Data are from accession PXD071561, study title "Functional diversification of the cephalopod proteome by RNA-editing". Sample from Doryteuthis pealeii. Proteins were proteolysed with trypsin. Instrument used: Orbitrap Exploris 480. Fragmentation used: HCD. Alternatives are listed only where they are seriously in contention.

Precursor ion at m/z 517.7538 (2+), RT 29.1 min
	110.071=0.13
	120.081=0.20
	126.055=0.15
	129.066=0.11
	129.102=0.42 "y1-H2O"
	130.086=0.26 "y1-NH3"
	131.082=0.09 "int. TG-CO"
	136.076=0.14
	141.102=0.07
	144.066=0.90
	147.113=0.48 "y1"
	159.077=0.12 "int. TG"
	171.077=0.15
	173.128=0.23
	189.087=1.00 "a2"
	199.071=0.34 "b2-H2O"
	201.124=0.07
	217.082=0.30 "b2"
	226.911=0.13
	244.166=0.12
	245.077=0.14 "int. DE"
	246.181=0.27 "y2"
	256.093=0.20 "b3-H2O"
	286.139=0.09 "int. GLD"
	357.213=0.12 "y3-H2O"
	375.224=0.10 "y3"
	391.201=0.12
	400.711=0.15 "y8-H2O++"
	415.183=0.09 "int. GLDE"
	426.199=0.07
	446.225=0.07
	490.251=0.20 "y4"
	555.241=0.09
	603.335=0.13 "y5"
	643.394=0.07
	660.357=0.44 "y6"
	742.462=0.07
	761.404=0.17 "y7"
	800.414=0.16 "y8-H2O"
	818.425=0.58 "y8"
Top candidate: DTGTGLDEVK
Probability correct: 0.99
PTMs: none
Molecular formula: C42H71N11O19
Calculated monoisotopic mass: 1033.4928 Da
Backbone bonds with an ion: 8 of 9
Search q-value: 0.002
Source protein: Neurofilament protein (NF220, Q25388)
Position in protein: 541-550
Observed mass: 1033.493 Da
Order not shown by the fragments: D1-T2